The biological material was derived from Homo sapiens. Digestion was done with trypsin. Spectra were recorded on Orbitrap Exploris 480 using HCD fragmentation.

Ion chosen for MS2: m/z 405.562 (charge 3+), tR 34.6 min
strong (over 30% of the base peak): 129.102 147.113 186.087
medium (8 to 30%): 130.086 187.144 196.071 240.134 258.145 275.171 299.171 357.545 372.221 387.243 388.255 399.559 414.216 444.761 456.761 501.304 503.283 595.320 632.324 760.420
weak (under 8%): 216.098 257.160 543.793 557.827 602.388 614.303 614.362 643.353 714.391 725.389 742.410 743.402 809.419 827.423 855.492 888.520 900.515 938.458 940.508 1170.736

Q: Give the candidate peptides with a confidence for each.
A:
1. KQQELEALQK | high

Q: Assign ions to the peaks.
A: 147.113 (y1 +K), 275.171 (y2 +Q), 388.255 (y3 +L), 543.793 (y9^2+), 257.160 (b2 +KQ), 827.423 (b7), 414.216 (b7^2+), 940.508 (b8 +L), 129.102 (y1-H2O), 130.086 (y1-NH3), 258.145 (y2-NH3), 240.134 (b2-NH3), 809.419 (b7-H2O), 399.559 (prec-H2O^3+)

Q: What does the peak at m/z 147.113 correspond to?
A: m/z 147.113 represents y1, namely the last residue (K), charge 1+.

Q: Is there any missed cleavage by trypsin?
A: Yes; the enzyme missed 1, after K1.

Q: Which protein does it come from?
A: Unconventional myosin-X (MYO10, Q9HD67), residues 858 to 867.

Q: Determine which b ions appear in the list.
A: b2, b7 and b8.